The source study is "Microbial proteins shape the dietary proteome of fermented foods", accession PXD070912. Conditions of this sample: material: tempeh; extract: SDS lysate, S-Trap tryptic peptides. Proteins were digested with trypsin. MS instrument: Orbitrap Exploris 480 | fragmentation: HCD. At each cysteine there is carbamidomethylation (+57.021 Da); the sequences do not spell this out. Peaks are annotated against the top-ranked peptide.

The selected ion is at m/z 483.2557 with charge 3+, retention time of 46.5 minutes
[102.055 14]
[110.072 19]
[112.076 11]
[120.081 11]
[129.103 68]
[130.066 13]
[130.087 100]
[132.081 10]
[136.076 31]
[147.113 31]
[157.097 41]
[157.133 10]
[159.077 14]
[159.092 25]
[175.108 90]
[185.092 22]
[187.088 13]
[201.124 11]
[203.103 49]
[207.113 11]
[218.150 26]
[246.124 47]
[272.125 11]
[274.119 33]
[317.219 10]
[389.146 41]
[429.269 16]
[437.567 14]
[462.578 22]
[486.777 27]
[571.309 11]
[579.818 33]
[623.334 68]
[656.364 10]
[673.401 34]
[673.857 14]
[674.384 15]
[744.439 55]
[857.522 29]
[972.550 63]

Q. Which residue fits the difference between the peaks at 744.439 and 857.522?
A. They sit 113.083 apart, and that matches leucine or isoleucine (L/I) (residue mass 113.084).

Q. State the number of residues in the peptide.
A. The peptide has 13 residues.

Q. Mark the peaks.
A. 147.113 [y1 +K], 218.150 [y2 +A], 317.219 [y3 +V], 673.401 [y6 +NNK], 744.439 [y7 +A], 857.522 [y8 +L], 429.269 [y8^2], 972.550 [y9 +D], 486.777 [y9^2], 579.818 [y10^2 +W], 623.334 [y11^2 +S], 673.857 [y12^2 +T], 203.103 [b2 +TT], 129.103 [y1-H2O], 130.087 [y1-NH3], 201.124 [y2-NH3], 571.309 [y10-NH3^2], 185.092 [b2-H2O], 272.125 [b3-H2O], 175.108 [a2], 246.124 [internal SW-CO], 274.119 [internal SW], 389.146 [internal SWD], 159.092 [immonium W]

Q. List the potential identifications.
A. TTSWDLANNKVAK
Match confidence: 99%

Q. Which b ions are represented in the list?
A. b2.

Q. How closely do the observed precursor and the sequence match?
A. The m/z calculates to 483.2562, so the error is -1.0 ppm.

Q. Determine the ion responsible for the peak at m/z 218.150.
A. What appears at m/z 218.150 is y2, namely the last 2 residues (AK), charge 1+.

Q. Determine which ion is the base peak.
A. For m/z 130.087, the assignment is y1-NH3: the last residue (K), charge 1+ after loss of ammonia.